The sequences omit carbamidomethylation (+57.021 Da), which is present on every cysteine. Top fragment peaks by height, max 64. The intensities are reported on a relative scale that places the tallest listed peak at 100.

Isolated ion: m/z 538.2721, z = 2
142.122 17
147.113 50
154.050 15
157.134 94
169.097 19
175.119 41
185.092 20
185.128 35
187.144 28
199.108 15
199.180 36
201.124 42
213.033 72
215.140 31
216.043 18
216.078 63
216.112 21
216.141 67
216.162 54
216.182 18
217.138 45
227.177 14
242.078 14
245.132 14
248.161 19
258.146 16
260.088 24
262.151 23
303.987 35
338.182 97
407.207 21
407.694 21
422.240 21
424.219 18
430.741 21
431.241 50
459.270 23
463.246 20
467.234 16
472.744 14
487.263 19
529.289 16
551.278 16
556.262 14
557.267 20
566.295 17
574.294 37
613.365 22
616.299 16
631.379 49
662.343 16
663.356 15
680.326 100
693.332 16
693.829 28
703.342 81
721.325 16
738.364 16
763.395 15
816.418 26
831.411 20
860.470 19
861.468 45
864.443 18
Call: MLQHIDYR
Match probability: 99%
Matched intensity: 21%
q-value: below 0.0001
Neutral mass: 1074.530 Da
Residues the ladder does not order: I5-D6
Peak identities:
  175.119 y1
  338.182 y2
  566.295 y4
  703.342 y5
  831.411 y6
  472.744 y7^2
  245.132 b2
  738.364 b6
  407.207 y6-H2O^2
  407.694 y6-NH3^2
  721.325 b6-NH3
  217.138 a2
Likely also present: DGSLEDGLNR (2+), giving b3 260.088, y4 459.270, y5 574.294, y7 816.418

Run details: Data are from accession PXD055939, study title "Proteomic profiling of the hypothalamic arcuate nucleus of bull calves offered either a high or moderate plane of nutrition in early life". Species: Bos taurus. Recorded for this sample: material: hypothalamic arcuate nucleus. enzyme=trypsin. The instrument was Q Exactive HF, and the fragmentation method was HCD.